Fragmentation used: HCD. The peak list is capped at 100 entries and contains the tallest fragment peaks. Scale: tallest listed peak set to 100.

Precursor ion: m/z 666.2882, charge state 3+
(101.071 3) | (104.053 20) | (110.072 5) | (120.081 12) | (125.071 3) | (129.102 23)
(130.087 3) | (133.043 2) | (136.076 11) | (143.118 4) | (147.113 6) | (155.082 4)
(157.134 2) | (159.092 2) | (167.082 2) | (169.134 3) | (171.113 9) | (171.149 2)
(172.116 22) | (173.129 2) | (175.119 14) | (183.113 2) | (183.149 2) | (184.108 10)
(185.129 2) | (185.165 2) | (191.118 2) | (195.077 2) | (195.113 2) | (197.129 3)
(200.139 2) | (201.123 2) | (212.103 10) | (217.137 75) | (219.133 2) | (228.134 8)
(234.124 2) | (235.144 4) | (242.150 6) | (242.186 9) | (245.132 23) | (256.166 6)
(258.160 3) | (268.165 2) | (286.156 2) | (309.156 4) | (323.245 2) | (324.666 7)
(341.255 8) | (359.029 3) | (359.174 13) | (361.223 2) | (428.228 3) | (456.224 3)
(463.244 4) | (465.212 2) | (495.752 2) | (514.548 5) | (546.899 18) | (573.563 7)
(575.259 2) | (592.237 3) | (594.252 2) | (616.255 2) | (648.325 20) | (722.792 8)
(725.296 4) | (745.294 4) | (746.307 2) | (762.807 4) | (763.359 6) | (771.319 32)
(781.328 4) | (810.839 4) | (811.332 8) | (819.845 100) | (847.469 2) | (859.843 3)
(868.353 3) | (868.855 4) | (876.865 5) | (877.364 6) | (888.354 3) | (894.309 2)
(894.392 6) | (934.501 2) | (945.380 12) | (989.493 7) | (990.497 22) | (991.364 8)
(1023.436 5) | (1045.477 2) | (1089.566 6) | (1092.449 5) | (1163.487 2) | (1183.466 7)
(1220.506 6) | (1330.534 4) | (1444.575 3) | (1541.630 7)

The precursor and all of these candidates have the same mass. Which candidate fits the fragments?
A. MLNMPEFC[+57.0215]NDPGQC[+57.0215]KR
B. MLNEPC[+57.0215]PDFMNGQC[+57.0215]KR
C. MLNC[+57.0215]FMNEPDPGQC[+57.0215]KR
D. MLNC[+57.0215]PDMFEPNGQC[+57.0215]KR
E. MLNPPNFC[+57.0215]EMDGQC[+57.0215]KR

Answer: E
Ion matches (b and y): 8 for A, 9 for B, 8 for C, 9 for D and 18 for E.

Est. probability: 0.99
Ion assignments: [(101.071, "imm(Q)"), (104.053, "imm(M)"), (120.081, "imm(F)"), (133.043, "imm(C(cam))"), (175.119, "y1"), (184.108, "internal-NP-28"), (195.113, "internal-PP"), (200.139, "internal-LN-28"), (212.103, "internal-NP"), (217.137, "a2"), (228.134, "internal-LN"), (245.132, "b2"), (309.156, "internal-NPP"), (324.666, "y5^2+"), (359.174, "b3"), (456.224, "b4"), (463.244, "y3"), (546.899, "y13^3+"), (592.237, "y9^2+"), (616.255, "internal-PPNFC[+57.0215]"), (648.325, "y5"), (722.792, "y11^2+"), (745.294, "internal-PPNFC[+57.0215]E"), (762.807, "y12-17^2+"), (771.319, "y12^2+"), (810.839, "y13-18^2+"), (811.332, "y13-17^2+"), (819.845, "y13^2+"), (868.353, "y14-17^2+"), (868.855, "y14-17^2+ isotope"), (876.865, "y14^2+"), (877.364, "y7-17"), (894.392, "y7"), (1023.436, "y8"), (1183.466, "y9"), (1330.534, "y10"), (1444.575, "y11"), (1541.630, "y12")]